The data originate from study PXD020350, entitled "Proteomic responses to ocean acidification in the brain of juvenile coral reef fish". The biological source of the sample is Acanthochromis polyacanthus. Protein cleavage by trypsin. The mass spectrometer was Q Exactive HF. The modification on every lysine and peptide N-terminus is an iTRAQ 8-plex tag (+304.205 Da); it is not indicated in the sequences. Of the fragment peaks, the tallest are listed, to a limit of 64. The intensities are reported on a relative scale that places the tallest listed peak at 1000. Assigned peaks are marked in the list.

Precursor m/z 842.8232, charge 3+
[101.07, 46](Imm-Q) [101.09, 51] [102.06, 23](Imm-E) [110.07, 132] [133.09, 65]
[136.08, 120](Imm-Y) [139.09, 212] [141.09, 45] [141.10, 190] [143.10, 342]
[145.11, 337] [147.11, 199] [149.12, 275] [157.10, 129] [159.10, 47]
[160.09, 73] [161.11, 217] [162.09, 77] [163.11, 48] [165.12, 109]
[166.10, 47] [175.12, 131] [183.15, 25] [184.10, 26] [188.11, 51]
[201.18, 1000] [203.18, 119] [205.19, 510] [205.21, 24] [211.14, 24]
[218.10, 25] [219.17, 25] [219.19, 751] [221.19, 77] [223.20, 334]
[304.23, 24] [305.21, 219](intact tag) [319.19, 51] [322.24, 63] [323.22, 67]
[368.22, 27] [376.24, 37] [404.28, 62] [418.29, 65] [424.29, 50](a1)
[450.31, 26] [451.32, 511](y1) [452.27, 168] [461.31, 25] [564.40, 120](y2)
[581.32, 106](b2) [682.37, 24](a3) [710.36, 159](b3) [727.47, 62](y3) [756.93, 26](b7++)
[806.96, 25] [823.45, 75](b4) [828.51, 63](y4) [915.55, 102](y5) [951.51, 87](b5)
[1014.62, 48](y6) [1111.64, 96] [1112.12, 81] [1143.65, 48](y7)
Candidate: FEEIQKEVSTYIK
Posterior probability: 0.99
Elemental formula: C95[13C]21H188N25[15N]3O33; Monoisotopic mass: 2525.4509 Da; Error: -1.2 ppm; Bonds covered: 11 of 12; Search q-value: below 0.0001; Neutral mass: 2525.448 Da; Order taken from the database: F1-E2